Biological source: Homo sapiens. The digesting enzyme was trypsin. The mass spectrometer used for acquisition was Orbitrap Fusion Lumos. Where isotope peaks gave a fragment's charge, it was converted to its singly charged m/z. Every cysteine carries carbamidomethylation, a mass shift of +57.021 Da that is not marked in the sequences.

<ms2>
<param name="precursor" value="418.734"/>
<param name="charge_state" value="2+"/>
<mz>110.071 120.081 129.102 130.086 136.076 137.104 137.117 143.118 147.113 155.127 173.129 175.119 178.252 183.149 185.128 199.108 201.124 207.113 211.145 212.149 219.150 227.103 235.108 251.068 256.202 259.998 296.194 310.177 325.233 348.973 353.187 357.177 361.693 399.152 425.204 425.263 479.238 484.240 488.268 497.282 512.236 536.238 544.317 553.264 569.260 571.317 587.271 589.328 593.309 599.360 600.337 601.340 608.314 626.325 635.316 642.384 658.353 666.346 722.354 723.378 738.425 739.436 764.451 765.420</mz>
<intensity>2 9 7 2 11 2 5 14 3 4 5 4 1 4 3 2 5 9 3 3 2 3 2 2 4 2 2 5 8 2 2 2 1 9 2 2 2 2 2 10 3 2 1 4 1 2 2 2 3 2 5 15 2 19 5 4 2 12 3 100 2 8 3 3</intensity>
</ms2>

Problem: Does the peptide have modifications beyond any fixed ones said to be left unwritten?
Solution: Yes, it is modified: a heavy SILAC label on K8.

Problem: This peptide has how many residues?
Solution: It contains 8 residues.

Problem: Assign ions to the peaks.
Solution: {"155.127": "y1", "212.149": "y2", "325.233": "y3", "497.282": "y5", "626.325": "y6", "723.378": "y7", "211.145": "b2", "512.236": "b5", "137.117": "y1-H2O", "608.314": "y6-H2O", "353.187": "y7-H2O++", "183.149": "a2", "484.240": "a5", "199.108": "int PE-CO", "227.103": "int PE", "399.152": "int PEGD", "569.260": "int PEGDLG"}

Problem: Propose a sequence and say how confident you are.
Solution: LPEGDLGK[+8.0142]
Reliability: 0.99

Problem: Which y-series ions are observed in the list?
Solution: y1, y2, y3, y5, y6 and y7.

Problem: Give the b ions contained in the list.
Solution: b2 and b5.

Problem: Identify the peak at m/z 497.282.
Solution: The peak at m/z 497.282 is y5: the last 5 residues (GDLGK), charge 1+.